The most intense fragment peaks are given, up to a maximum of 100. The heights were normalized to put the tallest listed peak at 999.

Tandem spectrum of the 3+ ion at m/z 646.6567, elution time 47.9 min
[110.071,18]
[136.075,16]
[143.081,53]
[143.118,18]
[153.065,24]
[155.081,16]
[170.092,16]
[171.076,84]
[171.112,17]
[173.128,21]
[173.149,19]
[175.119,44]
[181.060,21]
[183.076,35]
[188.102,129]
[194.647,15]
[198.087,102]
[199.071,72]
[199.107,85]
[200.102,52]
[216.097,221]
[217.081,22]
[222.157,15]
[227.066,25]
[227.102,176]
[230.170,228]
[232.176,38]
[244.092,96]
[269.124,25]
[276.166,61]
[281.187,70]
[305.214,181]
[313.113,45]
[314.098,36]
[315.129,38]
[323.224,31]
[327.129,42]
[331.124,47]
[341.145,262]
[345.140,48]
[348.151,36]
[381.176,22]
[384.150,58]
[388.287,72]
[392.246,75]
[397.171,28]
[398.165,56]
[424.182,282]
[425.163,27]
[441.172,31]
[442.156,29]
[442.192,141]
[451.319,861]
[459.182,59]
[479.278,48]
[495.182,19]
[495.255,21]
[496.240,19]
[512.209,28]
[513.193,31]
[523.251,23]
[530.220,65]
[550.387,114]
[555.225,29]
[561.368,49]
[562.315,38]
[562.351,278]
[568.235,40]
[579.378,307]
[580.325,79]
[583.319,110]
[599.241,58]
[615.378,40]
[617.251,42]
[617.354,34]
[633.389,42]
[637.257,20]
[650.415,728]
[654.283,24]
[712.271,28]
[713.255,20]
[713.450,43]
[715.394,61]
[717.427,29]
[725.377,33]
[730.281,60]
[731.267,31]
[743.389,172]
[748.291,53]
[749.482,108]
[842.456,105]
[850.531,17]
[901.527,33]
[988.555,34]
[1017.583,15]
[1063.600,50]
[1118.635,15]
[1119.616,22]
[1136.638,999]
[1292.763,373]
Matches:
1. NTDQASMPENTVAQK(tmtpro)	99%
Molecular formula: C73[13C]7H133N21[15N]2O30S
Mass error: -0.1 ppm
Bond coverage: 11 of 14
From protein: Myosin-10 (Myh10, Q61879)
Species: Mus musculus
Order not shown by the fragments: N1-T2, P8-N10
Peak labels: y1 (451.319) | y3 (650.415) | y2 (579.378) | y2-NH3 (562.351) | internal PEN (341.145) | b2 (216.097) | whole tag (305.214) | internal PENT (442.192) | a2 (188.102) | y4 (749.482) | b2-H2O (198.087) | b2-NH3 (199.071) | b5 (530.220) | b7-H2O (730.281) | b4 (459.182) | b6-H2O (599.241) | b7 (748.291) | y2-H2O (561.368) | internal TDQ (345.140) | b3 (331.124) | b3-H2O (313.113) | b6 (617.251) | y3-NH3 (633.389) | internal TDQ-H2O (327.129) | internal DQA (315.129) | b3-NH3 (314.098) | b7-NH3 (731.267) | b4-H2O (441.172) | b5-NH3 (513.193) | b4-NH3 (442.156) | b5-H2O (512.209) | y5 (850.531)

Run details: Organism(s): Mus musculus. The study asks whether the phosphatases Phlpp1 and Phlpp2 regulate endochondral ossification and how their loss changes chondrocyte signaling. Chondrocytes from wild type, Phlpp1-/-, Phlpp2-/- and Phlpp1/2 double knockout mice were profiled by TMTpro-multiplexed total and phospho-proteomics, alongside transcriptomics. Sample details: material: chondrocytes; extract: total protein (unenriched); fraction: 09. Peptides were produced with trypsin as the protease. Which instrument? Orbitrap Fusion Lumos.